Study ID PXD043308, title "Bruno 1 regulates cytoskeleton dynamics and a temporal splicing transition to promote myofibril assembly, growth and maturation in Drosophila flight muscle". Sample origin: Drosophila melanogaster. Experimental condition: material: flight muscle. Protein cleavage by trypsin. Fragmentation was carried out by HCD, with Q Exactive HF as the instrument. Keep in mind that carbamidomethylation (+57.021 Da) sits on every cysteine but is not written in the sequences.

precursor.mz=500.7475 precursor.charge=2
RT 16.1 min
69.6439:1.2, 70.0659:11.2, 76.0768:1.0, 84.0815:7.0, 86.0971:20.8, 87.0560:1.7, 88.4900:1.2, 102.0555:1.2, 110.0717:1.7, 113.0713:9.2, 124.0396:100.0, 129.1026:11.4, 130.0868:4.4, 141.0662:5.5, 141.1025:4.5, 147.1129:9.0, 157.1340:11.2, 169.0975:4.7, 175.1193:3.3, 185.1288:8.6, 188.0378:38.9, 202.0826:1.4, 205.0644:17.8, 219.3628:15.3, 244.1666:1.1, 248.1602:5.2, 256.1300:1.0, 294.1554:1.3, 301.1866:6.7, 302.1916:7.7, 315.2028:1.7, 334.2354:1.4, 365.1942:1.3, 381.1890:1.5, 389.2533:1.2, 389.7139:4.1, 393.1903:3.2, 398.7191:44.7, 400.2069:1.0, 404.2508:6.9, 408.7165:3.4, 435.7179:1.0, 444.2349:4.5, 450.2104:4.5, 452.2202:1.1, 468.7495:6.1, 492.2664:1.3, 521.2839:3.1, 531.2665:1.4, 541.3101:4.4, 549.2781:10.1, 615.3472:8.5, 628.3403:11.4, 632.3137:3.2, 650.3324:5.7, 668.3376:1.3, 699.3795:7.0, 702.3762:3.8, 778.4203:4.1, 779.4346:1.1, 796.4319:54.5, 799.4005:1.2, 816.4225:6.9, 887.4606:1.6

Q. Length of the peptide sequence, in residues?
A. Peptide length = 10 residues.

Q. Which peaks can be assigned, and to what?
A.
y1 147.1129
y2 248.1602
y4 404.2508
y5 541.3101
y6 628.3403
y7 699.3795
y8 796.4319
y8++ 398.7191
b2 205.0644
y1-H2O 129.1026
y1-NH3 130.0868
y8-H2O 778.4203
y8-H2O++ 389.7139
b2-CH4SO 141.0662
precursor-CH4SO++ 468.7495
int PAS 256.1300
int HGV 294.1554
int SHGV 381.1890
int PASH 393.1903
int PASHG 450.2104
int PASHGV 549.2781
P immonium 70.0659
K-NH3 immonium 84.0815
H immonium 110.0717

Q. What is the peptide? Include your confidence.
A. GM[+15.9949]PASHGVTK [99%]
Probably mixed in: LANSPENKK, 2+, precursor 500.78. Ions: b2 185.1288, y3 389.2533, y5 615.3472, y6 702.3762, y7 816.4225, y8 887.4606